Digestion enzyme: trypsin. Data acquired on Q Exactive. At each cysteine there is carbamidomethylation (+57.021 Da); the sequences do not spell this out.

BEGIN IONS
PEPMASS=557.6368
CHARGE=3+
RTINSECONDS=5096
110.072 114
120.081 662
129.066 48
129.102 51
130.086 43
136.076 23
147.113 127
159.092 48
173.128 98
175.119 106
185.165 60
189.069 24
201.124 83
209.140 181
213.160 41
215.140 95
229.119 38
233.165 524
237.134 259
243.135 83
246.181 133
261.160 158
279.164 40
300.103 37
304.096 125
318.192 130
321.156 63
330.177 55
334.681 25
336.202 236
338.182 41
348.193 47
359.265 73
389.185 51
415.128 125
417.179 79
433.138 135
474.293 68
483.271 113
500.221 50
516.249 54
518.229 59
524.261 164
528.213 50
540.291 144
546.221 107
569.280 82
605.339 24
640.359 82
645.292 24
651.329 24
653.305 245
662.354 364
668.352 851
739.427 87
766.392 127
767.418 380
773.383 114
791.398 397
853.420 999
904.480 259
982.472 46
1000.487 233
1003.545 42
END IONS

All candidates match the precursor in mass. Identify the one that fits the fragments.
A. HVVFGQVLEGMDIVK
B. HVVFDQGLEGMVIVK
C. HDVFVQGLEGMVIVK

Choice A (HVVFGQVLEGMDIVK).

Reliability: 99%
Ion assignments: {"b6": 668.35, "Imm-F": 120.08, "y7": 791.40, "b7": 767.42, "y6": 662.35, "b2": 237.13, "y8": 904.48, "b3": 336.20, "a2": 209.14, "b5": 540.29, "int EGMD": 433.14, "y2": 246.18, "b3-H2O": 318.19, "y1": 147.11, "int GMD": 304.10, "y7-H2O": 773.38, "Imm-H": 110.07, "b4": 483.27, "int LE-CO": 215.14, "a7": 739.43, "int DI-CO": 201.12, "int LE": 243.14, "a6": 640.36, "int GMDI": 417.18, "y3": 359.27, "y4": 474.29, "int VL-CO": 185.17, "y1-H2O": 129.10, "y1-NH3": 130.09, "y9": 1003.55, "int VL": 213.16, "int DI": 229.12, "b6++": 334.68, "int GM": 189.07, "b6-NH3": 651.33}
Another precursor seems to contribute: LFSIEWYR [z=2] - y1 175.12, b2 261.16, y2 338.18, b3 348.19, y3 524.26, y4 653.31, y5 766.39, y6 853.42, y7 1000.49